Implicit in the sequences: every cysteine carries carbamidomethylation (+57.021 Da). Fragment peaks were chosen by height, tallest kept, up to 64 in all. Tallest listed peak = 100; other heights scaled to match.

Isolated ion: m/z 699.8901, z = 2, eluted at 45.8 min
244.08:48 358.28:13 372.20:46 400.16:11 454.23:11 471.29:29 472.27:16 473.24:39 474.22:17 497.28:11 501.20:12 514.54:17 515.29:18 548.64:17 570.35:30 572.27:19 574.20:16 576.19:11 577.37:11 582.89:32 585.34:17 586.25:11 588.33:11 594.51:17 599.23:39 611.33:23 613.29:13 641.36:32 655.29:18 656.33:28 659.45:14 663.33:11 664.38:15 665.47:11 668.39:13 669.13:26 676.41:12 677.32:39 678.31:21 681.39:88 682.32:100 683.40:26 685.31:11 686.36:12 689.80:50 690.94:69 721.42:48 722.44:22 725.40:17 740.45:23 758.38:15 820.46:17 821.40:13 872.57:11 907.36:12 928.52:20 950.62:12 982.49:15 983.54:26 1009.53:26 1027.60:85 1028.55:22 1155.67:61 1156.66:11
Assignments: 244.08 -> y2+; 372.20 -> y3+; 471.29 -> y4+; 570.35 -> y5+; 641.36 -> y6+; 740.45 -> y7+; 572.27 -> b7+; 758.38 -> b9+; 928.52 -> b11+; 1027.60 -> b12+; 1155.67 -> b13+; 454.23 -> y4-NH3+; 1009.53 -> b12-H2O+; 400.16 -> a5+; 690.94 -> precursor-H2O++; 1028.55 -> b12+ iso1; 1156.66 -> b13+ iso1
Possible peptides:
  VADAAGSSVAVVKPQ - very high, 98%
Theoretical neutral mass: 1397.7514 Da
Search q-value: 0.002
Source protein: Orotidine 5'-phosphate decarboxylase (pyrF, P24220)
Protein's organism: Myxococcus xanthus
Termini: one end was not made by the enzyme
Order taken from the database: V1-S7, P14-Q15

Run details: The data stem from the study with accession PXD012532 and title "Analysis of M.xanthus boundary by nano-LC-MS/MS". Source species: Myxococcus xanthus DK 1622. Protease used: trypsin. Mass spectrometer: LTQ Orbitrap Velos. Fragmentation method: CID. The fragment scans are low resolution (about ±0.5 m/z).